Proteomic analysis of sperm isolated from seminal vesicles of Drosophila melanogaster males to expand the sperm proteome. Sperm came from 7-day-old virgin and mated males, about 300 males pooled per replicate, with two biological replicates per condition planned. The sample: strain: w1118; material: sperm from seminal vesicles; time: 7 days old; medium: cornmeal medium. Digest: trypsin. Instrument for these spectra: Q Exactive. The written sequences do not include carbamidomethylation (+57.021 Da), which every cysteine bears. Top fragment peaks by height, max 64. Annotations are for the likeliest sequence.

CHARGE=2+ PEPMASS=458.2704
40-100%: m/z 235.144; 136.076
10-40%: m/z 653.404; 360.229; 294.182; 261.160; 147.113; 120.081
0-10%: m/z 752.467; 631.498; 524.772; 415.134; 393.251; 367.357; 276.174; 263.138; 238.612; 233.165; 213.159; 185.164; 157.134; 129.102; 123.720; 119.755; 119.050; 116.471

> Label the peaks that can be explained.
immonium Y 136.08, a2 235.14, y5 653.40, y2 294.18, immonium F 120.08, VFL internal 360.23, FL internal 261.16, y1 147.11, y3 393.25, FL-CO internal 233.17, y1-H2O 129.10, y6 752.47, b2 263.14, y2-H2O 276.17, LV-CO internal 185.16, LV internal 213.16

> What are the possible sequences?
YVFLVFK
Posterior probability: 0.99
Close rivals: nothing close

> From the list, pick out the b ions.
b2.